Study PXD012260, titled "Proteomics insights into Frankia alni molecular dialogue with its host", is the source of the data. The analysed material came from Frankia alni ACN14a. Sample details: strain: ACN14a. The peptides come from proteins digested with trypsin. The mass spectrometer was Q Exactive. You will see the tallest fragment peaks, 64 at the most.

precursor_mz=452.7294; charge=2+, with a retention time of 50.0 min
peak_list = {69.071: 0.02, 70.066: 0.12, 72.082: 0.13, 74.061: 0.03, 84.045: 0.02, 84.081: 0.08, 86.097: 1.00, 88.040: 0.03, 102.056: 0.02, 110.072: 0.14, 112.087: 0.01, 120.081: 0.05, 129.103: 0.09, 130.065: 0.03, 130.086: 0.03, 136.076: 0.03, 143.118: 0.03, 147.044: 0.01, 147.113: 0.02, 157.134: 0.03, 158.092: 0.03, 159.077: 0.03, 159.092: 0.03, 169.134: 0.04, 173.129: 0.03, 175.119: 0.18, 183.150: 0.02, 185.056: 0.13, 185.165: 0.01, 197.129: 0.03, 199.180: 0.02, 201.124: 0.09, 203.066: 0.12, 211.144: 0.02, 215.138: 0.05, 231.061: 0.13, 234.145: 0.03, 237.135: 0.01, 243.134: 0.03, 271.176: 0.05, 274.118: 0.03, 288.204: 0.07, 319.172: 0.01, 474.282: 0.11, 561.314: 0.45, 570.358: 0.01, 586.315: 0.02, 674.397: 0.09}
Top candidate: DDISWLR (99%)
Formula: C40H61N11O13
Calculated mass: 903.4450 Da
Precursor error: -0.9 ppm
Matched intensity: 64%
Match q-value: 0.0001
Taxon: Frankia alni
Neutral mass: 903.444 Da
Order not shown by the fragments: none
Peak assignments:
- imm L/I, 86.097
- y4, 561.314
- y1, 175.119
- b2, 231.061
- a2, 203.066
- y3, 474.282
- y5, 674.397
- IS internal, 201.124
- y2, 288.204
- y2-17, 271.176
- a1, 88.040
- SW internal, 274.118
- y1-17, 158.092
- imm W, 159.092
- IS-28 internal, 173.129
- imm R-17, 112.087